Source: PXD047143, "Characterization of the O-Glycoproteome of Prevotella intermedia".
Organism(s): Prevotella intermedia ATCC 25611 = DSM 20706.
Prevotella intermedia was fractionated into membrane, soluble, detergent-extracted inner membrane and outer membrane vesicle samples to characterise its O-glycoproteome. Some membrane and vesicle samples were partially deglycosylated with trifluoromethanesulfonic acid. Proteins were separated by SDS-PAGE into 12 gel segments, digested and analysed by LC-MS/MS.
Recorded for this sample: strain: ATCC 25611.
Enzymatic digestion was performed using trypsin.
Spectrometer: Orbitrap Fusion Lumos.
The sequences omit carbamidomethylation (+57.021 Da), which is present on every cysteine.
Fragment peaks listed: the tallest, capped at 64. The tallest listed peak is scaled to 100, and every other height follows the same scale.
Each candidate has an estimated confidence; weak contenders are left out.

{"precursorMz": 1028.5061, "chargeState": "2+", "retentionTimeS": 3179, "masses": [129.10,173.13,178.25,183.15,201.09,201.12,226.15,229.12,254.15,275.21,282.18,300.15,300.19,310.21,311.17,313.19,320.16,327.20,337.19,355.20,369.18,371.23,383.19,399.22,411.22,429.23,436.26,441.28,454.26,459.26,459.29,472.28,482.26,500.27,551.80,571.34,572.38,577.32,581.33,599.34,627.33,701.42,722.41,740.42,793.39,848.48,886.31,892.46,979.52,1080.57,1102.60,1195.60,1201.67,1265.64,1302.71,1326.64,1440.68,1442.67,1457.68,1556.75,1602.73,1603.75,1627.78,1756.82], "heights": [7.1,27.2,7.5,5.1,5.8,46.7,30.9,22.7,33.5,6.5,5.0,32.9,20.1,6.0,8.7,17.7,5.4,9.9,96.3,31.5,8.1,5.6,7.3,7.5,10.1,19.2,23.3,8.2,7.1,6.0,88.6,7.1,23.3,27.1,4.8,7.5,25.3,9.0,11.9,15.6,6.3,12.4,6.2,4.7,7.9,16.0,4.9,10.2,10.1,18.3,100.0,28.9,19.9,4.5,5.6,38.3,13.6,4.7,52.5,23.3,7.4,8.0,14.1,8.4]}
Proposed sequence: SIVEAVMMDTMFELPSKK - secure
PTMs: none | Precursor error: -5.5 ppm | Intensity explained: 57% | Cleavages seen: 14 of 17 | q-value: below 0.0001 | Species: Prevotella intermedia | Observed mass: 2054.998 Da
Peak identities: y4 at 459.29, y12 at 1457.68, b2 at 201.12, y11 at 1326.64, internal-VEA at 300.15, y10 at 1195.60, a2 at 173.13, b5 at 500.27, y5 at 572.38, y13 at 1556.75, b5-H2O at 482.26, internal-VE at 229.12, b3 at 300.19, b4 at 429.23, y9 at 1080.57, internal-PSK at 313.19, y7 at 848.48, b6 at 599.34, y14 at 1627.78, y6 at 701.42, b6-H2O at 581.33, y8 at 979.52, b4-H2O at 411.22, y15 at 1756.82, y4-H2O at 441.28, internal-VEAV at 399.22, a6 at 571.34, y1-H2O at 129.10, a5 at 472.28, y2 at 275.21, internal-EA at 201.09, b3-H2O at 282.18